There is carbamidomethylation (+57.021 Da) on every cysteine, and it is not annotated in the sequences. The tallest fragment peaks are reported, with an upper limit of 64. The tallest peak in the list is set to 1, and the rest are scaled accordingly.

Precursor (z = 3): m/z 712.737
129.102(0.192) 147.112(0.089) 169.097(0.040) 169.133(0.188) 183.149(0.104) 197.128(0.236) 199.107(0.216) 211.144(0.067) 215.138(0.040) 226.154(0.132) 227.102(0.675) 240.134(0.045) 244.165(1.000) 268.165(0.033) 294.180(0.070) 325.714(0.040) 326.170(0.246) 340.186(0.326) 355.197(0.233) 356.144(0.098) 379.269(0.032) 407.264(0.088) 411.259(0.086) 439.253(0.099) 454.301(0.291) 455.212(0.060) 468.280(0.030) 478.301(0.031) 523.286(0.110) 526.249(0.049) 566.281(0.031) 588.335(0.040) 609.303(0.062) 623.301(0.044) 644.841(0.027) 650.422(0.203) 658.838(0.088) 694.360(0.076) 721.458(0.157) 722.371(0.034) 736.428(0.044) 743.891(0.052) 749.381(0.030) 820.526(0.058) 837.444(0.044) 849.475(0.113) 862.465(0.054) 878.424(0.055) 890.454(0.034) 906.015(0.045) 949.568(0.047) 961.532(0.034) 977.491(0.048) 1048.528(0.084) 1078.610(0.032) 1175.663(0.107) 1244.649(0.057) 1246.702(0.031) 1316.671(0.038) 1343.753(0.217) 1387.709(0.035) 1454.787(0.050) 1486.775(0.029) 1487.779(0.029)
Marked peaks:
129.102,y1-H2O
147.112,y1
169.097,internal-PA
169.133,a2
183.149,internal-LP-CO
197.128,b2
199.107,internal-PE-CO
211.144,internal-LP
226.154,y2-H2O
227.102,internal-PE
244.165,y2
268.165,internal-VAP
294.180,internal-PVP
325.714,y6^2+
326.170,b3
340.186,internal-PEL
355.197,internal-PEK
356.144,internal-PEE
407.264,internal-PVPI
411.259,a4
439.253,b4
454.301,y4
455.212,internal-PEEV
468.280,internal-LPEK
523.286,internal-PEKPA
526.249,internal-PEEVA
566.281,internal-PELPE
588.335,y11^2+
623.301,internal-PAPEEV
650.422,y6
658.838,b12^2+
721.458,y7
736.428,y14^2+
743.891,b14^2+
820.526,y8
849.475,y16^2+
906.015,y17^2+
949.568,y9
961.532,b9
1078.610,y10
1175.663,y11
1246.702,y12
1316.671,b12
1343.753,y13
1486.775,b14
1487.779,b14 M+1
Suggested sequence: VPELPEKPAPEEVAPVPIPK
Confidence: 99%
Modified residues: none
Calculated mass: 2135.1878 Da
Share of listed intensity explained: 88%
Organism: Homo sapiens

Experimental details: Sample source (organism): Homo sapiens. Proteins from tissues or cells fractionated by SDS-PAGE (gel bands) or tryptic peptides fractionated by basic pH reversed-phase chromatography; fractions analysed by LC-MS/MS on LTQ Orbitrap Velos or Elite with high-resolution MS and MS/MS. Proteolysis: trypsin. The technique used to fragment the peptides was HCD.